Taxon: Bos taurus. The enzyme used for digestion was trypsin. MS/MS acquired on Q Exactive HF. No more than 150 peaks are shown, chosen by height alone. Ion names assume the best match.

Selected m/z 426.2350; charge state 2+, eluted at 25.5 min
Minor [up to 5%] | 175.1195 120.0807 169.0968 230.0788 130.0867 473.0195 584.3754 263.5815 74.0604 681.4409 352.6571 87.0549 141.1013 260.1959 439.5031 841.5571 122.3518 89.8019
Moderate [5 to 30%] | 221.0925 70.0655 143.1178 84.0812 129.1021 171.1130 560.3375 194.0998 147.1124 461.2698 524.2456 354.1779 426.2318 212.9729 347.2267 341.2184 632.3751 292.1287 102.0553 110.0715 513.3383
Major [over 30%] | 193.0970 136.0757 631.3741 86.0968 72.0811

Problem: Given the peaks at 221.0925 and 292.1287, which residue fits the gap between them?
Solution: Observed difference: 71.0362. Matching residue: alanine (A). Residue mass: 71.0371.

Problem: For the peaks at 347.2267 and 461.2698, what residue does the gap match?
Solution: The difference is 114.0431, which corresponds to asparagine (N), residue mass 114.0429.

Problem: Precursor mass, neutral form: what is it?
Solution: It comes to 850.455 Da, via (m/z − 1.00728) × 2.

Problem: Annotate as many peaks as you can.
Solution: 147.1124 -> y1; 260.1959 -> y2; 347.2267 -> y3; 461.2698 -> y4; 560.3375 -> y5; 631.3741 -> y6; 221.0925 -> b2; 292.1287 -> b3; 129.1021 -> y1-H2O; 130.0867 -> y1-NH3; 193.0970 -> a2; 426.2318 -> p²⁺; 143.1178 -> internal AV-CO; 171.1130 -> internal AV; 72.0811 -> V immonium; 84.0812 -> K-NH3 immonium; 86.0968 -> L/I immonium; 87.0549 -> N immonium; 136.0757 -> Y immonium; 194.0998 -> a2 isotope; 632.3751 -> y6 isotope

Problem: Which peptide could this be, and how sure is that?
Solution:
1. GYAVNSIK (high, 99%)

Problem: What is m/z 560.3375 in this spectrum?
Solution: At m/z 560.3375 the ion is y5, which denotes the last 5 residues (VNSIK), charge 1+.

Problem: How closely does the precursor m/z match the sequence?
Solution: The m/z should be 426.2347 in theory, so the error is +0.7 ppm.

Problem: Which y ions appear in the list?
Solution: y1, y2, y3, y4, y5 and y6.

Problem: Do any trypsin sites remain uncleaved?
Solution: The peptide contains none.